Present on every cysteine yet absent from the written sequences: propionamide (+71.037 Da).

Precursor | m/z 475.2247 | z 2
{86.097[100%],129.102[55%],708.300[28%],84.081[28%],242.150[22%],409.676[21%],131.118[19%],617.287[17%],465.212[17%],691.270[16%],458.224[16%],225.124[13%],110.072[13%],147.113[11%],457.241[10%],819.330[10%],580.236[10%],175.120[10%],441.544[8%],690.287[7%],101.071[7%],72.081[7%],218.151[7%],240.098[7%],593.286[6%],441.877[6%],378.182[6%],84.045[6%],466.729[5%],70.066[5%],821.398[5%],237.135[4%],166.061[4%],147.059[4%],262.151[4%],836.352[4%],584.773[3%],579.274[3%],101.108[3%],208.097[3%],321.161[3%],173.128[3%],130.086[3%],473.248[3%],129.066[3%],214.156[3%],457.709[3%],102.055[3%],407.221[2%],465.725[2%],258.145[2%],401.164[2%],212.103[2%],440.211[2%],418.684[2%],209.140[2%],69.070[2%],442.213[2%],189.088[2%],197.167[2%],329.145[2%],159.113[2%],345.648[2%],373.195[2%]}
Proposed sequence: IQQDSGCK [0.99]
PTMs: only the fixed ones
Intensity explained: 64%
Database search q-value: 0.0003
From protein: Far upstream element-binding protein 2 (KHSRP, A0A3Q1NE05)
Peak assignments: 147.113 (y1), 321.161 (y2), 378.182 (y3), 465.212 (y4), 580.236 (y5), 708.300 (y6), 836.352 (y7), 418.684 (y7++), 242.150 (b2), 129.102 (y1-H2O), 130.086 (y1-NH3), 690.287 (y6-H2O), 691.270 (y6-NH3), 345.648 (y6-H2O++), 819.330 (y7-NH3), 409.676 (y7-H2O++), 225.124 (b2-NH3), 214.156 (a2), 84.045 (Imm-Q-NH3), 84.081 (Imm-K-NH3), 86.097 (Imm-L/I), 101.071 (Imm-Q), 101.108 (Imm-K)

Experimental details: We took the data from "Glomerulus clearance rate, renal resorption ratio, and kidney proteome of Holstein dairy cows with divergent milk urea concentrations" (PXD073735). The sample analysed here came from Bos taurus. Experimental condition: strain: German Holstein; material: kidney cortex and medulla; medium: total mixed ration, 15% crude protein. The digesting enzyme was trypsin. Data were collected on Q Exactive HF.